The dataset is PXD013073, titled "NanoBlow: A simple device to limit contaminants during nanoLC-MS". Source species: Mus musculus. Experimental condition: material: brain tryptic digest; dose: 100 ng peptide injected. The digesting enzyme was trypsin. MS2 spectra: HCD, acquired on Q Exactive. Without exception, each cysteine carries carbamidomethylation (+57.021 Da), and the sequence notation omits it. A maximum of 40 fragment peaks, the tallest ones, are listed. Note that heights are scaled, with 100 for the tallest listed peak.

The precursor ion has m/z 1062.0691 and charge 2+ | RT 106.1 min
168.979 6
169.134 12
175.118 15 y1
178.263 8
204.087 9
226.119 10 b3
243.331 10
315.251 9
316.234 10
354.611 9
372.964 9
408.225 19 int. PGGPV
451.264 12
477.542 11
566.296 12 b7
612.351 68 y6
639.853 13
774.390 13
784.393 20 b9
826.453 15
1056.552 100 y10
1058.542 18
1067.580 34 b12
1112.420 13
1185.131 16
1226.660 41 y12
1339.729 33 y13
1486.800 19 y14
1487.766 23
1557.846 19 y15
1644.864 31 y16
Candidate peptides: {"APGGPVSAFLGIPFAEPPVGSR": "90%"}
Chemical formula: C99H151N25O27
Precursor mass error: +1.2 ppm
Explained intensity: 66%
Backbone bonds with an ion: 9 of 21
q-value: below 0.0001
Source protein: Acetylcholinesterase (Ache, P21836)
Location: 55-76
Neutral mass: 2122.124 Da